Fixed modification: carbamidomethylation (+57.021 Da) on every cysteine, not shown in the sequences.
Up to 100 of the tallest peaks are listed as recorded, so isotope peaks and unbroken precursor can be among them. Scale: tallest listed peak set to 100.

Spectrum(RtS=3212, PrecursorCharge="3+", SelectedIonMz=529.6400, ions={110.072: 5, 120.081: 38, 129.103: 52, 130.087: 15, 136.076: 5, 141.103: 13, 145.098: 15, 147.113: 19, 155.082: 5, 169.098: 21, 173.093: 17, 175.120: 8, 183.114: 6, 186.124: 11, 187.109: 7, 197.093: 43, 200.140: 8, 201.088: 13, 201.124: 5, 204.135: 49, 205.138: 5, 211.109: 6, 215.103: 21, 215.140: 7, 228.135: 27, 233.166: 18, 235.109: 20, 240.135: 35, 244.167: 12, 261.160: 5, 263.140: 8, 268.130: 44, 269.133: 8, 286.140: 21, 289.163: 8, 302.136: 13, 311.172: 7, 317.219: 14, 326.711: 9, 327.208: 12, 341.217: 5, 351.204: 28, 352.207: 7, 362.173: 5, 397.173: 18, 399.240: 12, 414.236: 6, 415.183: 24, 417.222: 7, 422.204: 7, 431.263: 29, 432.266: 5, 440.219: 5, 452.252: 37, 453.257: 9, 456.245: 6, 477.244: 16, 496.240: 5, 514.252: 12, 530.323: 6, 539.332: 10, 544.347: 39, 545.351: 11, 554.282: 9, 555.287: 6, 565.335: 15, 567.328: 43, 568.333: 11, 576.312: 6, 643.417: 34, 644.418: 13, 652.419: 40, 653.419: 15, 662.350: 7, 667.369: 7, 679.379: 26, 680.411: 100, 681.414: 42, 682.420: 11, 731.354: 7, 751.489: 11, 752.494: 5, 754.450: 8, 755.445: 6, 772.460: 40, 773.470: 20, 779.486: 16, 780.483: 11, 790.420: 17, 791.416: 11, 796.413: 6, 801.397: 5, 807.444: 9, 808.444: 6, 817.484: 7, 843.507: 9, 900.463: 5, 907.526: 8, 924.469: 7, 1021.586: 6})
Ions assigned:
  120.081 Imm-F
  129.103 y1-18
  130.087 y1-17
  147.113 y1
  186.124 y2-18
  187.109 y2-17
  204.135 y2
  205.138 y2+i
  215.140 a2
  240.135 b4-17^2
  341.217 IVQ internal
  351.204 y3
  352.207 y3+i
  399.240 b3
  452.252 y4
  453.257 y4+i
  539.332 a5
  565.335 y5
  567.328 b5
  568.333 b5+i
  652.419 a6
  653.419 a6+i
  662.350 y6-17
  679.379 y6
  680.411 b6
  681.414 b6+i
  682.420 b6+2i
  751.489 a7
  752.494 a7+i
  779.486 b7
  780.483 b7+i
  790.420 y7-17
  807.444 y7
  808.444 y7+i
  1021.586 b9
Top candidate: LERPAIVQNITFGK at M+1
Confidence: probable
Modified residues: none
Elemental formula: C72H120N20O20
Bonds covered: 10 of 13
From protein: Muskelin (MKLN1, Q9UL63)
Organism: Homo sapiens
Neutral mass: 1585.898 Da (M+1 peak)
Stretches of unproven order: L1-R3, P4-A5

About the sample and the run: The sample was prepared from Homo sapiens. The sample was digested using trypsin. The method of fragmentation was HCD.